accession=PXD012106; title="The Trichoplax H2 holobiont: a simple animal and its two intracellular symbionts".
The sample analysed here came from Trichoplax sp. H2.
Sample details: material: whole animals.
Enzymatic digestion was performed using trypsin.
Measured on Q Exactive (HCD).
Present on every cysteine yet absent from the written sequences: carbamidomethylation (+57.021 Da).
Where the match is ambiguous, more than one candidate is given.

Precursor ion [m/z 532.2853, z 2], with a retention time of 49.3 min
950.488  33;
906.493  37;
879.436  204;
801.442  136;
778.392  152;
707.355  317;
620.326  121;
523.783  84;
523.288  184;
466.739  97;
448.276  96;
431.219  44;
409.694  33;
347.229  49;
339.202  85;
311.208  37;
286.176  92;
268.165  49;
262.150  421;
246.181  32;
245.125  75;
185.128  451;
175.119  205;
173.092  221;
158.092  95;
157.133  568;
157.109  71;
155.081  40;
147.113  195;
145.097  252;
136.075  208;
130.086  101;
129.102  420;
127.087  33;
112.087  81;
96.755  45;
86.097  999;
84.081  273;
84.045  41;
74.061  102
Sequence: LATASGDTTVK (prob. 99%)
Modified residues: none | Molecular formula: C44H78N12O18 | Calculated mass: 1062.5557 Da | Intensity explained: 73% | Protein: Uncharacterized protein (TRIADDRAFT_31080, B3S8M3) | Residues: 306-316 | Neutral mass: 1062.556 Da
Marked peaks:
| m/z | ion |
|---|---|
| 147.113 | y1+ |
| 246.181 | y2+ |
| 347.229 | y3+ |
| 448.276 | y4+ |
| 620.326 | y6+ |
| 707.355 | y7+ |
| 778.392 | y8+ |
| 879.436 | y9+ |
| 185.128 | b2+ |
| 286.176 | b3+ |
| 129.102 | y1-H2O+ |
| 130.086 | y1-NH3+ |
| 431.219 | y9-H2O++ |
| 466.739 | y10-H2O++ |
| 268.165 | b3-H2O+ |
| 339.202 | b4-H2O+ |
| 157.133 | a2+ |
| 145.097 | int. AT-CO |
| 155.081 | int. AT-H2O |
| 173.092 | int. AT |
| 74.061 | immonium T |
| 84.081 | immonium K-NH3 |
| 86.097 | immonium L/I |